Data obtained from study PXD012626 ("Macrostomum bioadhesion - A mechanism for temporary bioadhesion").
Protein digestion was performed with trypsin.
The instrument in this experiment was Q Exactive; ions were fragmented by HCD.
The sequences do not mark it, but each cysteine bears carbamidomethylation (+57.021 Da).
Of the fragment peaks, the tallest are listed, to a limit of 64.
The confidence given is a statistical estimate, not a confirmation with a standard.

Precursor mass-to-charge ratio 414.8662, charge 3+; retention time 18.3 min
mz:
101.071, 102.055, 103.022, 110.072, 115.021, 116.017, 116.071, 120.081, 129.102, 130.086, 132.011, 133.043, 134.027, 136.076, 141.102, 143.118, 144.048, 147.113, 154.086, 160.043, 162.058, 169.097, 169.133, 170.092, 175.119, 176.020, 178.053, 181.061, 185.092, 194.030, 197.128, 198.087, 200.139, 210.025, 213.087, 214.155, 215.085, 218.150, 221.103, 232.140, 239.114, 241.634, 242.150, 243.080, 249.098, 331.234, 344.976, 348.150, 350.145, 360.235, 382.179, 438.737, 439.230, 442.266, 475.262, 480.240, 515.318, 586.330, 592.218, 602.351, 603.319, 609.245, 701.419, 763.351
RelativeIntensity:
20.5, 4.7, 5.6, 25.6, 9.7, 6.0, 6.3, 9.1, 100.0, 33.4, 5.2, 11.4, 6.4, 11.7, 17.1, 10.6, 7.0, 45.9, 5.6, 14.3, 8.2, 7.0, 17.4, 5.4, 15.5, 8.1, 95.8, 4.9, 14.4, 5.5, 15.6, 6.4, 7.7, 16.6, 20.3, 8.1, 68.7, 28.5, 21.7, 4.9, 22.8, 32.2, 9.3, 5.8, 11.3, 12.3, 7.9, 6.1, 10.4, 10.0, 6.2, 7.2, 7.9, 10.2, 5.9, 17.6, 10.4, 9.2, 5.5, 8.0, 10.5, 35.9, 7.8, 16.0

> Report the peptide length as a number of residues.
Residue count: 12.

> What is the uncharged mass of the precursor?
1241.577 Da, the result of (m/z minus 1.00728) times 3.

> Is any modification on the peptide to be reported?
No modification to report.

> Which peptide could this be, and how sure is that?
1. APDPVCGADGRK | 99%

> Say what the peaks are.
129.102: y1-H2O | 147.113: y1 | 130.086: y1-NH3 | 480.240: b5 | 141.102: a2 | 763.351: y7 | 133.043: imm C(cam) | 603.319: y6 | 360.235: y3 | 169.097: b2 | 382.179: y7(2+) | 475.262: y4

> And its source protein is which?
Kazal-like domain-containing protein (A0A1I8GY59), residues 566 to 577; number of other genes with the same peptide: 3.

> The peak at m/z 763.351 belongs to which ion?
The signal at m/z 763.351 is annotated y7: the last 7 residues (CGADGRK), charge 1+.